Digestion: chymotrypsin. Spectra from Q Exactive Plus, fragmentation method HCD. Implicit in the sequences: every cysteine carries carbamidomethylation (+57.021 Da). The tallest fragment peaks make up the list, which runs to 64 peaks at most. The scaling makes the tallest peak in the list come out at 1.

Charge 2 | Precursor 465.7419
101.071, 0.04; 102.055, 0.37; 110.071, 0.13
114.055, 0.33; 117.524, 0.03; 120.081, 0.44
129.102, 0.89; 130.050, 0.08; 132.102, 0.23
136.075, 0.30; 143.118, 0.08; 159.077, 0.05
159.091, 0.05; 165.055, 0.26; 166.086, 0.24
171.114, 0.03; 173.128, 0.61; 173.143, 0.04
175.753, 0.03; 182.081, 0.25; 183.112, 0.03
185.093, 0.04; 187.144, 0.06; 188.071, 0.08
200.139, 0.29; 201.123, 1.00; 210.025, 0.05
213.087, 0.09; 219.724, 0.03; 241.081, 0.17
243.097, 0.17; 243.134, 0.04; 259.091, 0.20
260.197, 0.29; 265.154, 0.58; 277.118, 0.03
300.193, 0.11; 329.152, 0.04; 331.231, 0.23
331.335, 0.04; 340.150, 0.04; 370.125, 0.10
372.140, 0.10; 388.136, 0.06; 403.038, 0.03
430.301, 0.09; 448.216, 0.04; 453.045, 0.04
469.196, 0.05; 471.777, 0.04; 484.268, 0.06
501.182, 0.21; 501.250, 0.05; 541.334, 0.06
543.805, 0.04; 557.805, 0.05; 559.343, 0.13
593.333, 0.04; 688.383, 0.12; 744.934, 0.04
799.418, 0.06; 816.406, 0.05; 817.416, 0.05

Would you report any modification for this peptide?
Yes. Mods: acetylation on the N-terminus.

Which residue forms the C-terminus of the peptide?
Residue: leucine or isoleucine (L/I).

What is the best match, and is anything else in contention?
[Acetyl]-AEEEVAKL (99%)

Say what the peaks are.
102.055 is imm E | 114.055 is b1 | 132.102 is y1 | 243.097 is b2 | 260.197 is y2 | 331.231 is y3 | 370.125 is internal-EEE-H2O | 372.140 is b3 | 388.136 is internal-EEE | 430.301 is y4 | 501.182 is b4 | 541.334 is y5-H2O | 559.343 is y5 | 688.383 is y6 | 799.418 is y7-H2O

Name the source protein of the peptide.
Rabankyrin-5 (ANKFY1, Q9P2R3), residues 2 to 9.

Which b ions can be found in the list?
b1, b2, b3 and b4.

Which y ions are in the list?
y1, y2, y3, y4, y5 and y6.